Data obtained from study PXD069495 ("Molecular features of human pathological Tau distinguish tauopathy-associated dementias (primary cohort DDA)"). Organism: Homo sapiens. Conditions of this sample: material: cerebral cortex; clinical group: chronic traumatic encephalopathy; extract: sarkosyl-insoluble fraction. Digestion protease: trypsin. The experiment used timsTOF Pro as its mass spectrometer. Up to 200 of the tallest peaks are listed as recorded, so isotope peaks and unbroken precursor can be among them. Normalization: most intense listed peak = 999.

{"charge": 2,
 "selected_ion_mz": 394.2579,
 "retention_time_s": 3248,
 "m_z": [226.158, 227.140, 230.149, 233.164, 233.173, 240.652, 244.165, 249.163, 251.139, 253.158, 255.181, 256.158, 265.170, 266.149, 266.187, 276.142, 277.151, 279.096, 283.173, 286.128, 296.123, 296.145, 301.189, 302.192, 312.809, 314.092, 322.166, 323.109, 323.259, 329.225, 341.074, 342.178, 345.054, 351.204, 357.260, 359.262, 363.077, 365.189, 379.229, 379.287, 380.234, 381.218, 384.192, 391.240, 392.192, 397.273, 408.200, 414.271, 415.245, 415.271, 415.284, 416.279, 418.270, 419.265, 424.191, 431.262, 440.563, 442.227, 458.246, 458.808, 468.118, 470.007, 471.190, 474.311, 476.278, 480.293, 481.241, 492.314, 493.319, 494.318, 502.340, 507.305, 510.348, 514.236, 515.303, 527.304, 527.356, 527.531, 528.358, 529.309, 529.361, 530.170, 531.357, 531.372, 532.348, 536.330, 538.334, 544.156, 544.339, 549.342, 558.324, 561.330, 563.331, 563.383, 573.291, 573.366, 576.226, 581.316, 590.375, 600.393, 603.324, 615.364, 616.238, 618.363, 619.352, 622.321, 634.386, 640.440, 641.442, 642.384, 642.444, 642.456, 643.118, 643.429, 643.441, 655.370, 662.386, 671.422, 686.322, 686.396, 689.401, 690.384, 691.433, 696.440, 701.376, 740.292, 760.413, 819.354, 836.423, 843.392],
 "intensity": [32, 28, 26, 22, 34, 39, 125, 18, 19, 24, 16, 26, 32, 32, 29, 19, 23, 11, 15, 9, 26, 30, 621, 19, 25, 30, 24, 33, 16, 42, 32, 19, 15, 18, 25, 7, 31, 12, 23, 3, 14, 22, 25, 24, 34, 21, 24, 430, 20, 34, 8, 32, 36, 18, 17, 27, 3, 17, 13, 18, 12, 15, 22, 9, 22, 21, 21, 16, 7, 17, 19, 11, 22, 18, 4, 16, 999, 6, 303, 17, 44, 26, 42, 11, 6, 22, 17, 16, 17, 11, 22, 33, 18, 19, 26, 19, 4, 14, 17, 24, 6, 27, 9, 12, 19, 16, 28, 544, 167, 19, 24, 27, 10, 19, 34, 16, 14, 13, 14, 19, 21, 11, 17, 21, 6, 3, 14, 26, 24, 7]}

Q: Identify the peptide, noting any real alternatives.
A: FILLGPK (prob. 0.99)

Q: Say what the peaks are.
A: 244.165 -> y2, 301.189 -> y3, 414.271 -> y4, 527.356 -> y5, 640.440 -> y6, 227.140 -> y2-NH3, 233.164 -> a2, 302.192 -> y3 iso1, 415.271 -> y4 iso1, 528.358 -> y5 iso1, 529.361 -> y5 iso2, 641.442 -> y6 iso1, 642.444 -> y6 iso2

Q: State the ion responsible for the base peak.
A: Ion y5 is the peak at m/z 527.356: the last 5 residues (LLGPK), charge 1+.

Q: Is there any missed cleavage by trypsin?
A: Count: 0.

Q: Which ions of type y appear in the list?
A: y2, y3, y4, y5 and y6.